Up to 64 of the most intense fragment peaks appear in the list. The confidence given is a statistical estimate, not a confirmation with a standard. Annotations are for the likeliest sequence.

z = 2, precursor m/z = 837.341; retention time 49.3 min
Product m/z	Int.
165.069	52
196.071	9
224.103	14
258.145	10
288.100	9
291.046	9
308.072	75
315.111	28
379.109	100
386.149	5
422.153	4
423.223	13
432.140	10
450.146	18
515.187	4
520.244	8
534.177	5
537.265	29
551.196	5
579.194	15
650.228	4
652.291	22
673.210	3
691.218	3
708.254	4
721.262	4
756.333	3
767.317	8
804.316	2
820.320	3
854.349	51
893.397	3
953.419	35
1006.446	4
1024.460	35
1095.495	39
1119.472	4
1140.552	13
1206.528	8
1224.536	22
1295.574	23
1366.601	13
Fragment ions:
258.145,y2-H2O
308.072,b2
315.111,b3-CH4SO
379.109,b3
386.149,b4-CH4SO
422.153,a4
423.223,y3
432.140,b4-H2O
450.146,b4
515.187,b5-CH4SO
520.244,y4-NH3
537.265,y4
551.196,a5
579.194,b5
650.228,b6
652.291,y5
721.262,b7
756.333,b8-CH4SO
767.317,y6
854.349,y7
953.419,y8
1006.446,y9-H2O
1024.460,y9
1095.495,y10
1206.528,y11-H2O
1224.536,y11
1295.574,y12
1366.601,y13
Peptide candidates: {"M(+15.99)C(+57.02)AAEAAVSDDNFEK": "high, 99%"}
Formula: C67H104N18O28S2; Matched intensity: 82%; Cleavages seen: 11 of 14; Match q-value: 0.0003; Protein: Albumin 2 (alb2, Q03156); Residues: 413-427; Species: Salmo salar; Measured neutral mass: 1672.667 Da; Order taken from the database: M1-C2, F13-K15

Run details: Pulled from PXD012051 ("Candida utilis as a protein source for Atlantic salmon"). This sample is of Salmo salar origin. Recorded for this sample: material: blood plasma. Digestion was done with trypsin. MS/MS acquired on Q Exactive.